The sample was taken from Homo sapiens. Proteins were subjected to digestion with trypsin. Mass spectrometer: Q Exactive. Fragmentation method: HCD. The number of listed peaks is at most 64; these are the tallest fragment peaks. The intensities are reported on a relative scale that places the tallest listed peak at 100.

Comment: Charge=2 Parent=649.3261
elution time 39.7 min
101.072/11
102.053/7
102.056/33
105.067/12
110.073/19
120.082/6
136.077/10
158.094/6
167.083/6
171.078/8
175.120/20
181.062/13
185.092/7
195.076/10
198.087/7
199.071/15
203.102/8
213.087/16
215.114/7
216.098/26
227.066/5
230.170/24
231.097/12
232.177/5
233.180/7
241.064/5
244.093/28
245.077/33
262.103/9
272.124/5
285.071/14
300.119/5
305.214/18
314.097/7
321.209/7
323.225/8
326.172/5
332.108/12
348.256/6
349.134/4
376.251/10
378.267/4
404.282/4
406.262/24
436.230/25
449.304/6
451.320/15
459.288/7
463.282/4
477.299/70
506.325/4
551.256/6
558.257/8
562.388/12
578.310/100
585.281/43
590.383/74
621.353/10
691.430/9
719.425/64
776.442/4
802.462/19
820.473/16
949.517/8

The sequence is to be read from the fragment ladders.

The precursor appears at m/z 649.3261 with charge 2+; its neutral mass is 1296.638 Da.

Series: b; read from: N-terminus; start: a proton (1.007):
b1 406.262: +405.255 = T with the terminal +304.21
b2 477.299: +71.037 = A
b3 590.383: +113.084 = L/I
b4 719.425: +129.042 = E
b5 820.473: +101.048 = T
b6 949.517: +129.044 = E
Last b ion to whole peptide (MH+, less water): 330.12 = a gap, not read here

Reading, N- to C-terminus: [+304.2071]-TALETE[330.12] (unresolved stretches are given as masses). Leu and Ile weigh the same, so both are written L.

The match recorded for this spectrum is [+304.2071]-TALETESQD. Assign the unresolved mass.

330.12 Da is SQD, whose residues add up to 330.118.
Calculated mass 1296.637 Da; observed 1296.638 Da.

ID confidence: confident
Labelled peaks:
101.072,imm Q
102.056,imm E
244.093,y2-18
245.077,y2-17
262.103,y2
305.214,whole tag
332.108,y3-17
349.134,y3
378.267,a1
406.262,b1
449.304,a2
459.288,b2-18
477.299,b2
562.388,a3
590.383,b3
691.430,a4
719.425,b4
802.462,b5-18
820.473,b5
949.517,b6